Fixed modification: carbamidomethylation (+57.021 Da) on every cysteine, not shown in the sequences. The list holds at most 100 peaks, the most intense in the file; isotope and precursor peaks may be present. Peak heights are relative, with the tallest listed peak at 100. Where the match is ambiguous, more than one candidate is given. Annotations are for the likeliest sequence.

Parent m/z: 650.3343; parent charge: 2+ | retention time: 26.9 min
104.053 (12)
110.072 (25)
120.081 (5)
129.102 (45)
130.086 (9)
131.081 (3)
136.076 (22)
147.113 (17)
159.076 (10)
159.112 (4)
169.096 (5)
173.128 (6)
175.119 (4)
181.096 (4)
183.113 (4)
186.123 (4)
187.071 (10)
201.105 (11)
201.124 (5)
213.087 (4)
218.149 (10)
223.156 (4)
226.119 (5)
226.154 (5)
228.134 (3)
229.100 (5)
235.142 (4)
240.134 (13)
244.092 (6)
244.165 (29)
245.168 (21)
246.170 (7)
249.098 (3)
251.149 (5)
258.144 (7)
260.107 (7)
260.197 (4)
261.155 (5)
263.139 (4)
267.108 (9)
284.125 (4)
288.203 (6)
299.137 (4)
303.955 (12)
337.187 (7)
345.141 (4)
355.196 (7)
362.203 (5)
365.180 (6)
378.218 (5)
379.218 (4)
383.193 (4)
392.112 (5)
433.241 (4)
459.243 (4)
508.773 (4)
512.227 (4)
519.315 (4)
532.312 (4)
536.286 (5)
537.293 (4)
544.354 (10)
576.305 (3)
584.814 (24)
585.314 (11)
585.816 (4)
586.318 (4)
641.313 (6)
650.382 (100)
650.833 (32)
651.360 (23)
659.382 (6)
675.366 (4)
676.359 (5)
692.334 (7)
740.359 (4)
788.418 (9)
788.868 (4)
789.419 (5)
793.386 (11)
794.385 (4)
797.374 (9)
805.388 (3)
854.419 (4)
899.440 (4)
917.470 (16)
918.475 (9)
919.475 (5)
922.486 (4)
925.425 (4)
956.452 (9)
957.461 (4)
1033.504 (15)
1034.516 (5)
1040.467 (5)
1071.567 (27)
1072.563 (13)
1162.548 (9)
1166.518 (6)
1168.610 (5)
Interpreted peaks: 129.102 y1-H2O, 130.086 y1-NH3, 147.113 y1, 260.197 y2, 284.125 b3, 355.196 a4, 365.180 b4-H2O, 383.193 b4, 459.243 y7 2+, 508.773 y8 2+, 512.227 b5, 544.354 y4, 659.382 y5, 788.418 y6, 789.419 y6 M+1, 917.470 y7, 918.475 y7 M+1, 919.475 y7 M+2, 1040.467 b9
Call: (pyro)-QATVEEDQRIK - probable, 85% / MPPGEIKVDDAK - unlikely, 10%
The fragments do not clearly separate these candidates.
Mods: cyclisation to pyroglutamate on the N-terminus; Formula: C54H90N16O21; Calculated mass: 1298.6466 Da; Error: +5.7 ppm; Intensity explained: 19%; Bonds covered: 7 of 10; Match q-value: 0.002; Source protein: Titin (Ttn, A2ASS6); Residues: 33770-33780; Organism: Mus musculus; Neutral mass: 1298.654 Da; Residues the ladder does not order: Q1-T3, Q8-R9

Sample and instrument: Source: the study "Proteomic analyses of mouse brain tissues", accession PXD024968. organism=Mus musculus. Digestion was done with trypsin. Run on Q Exactive HF, fragmented with HCD.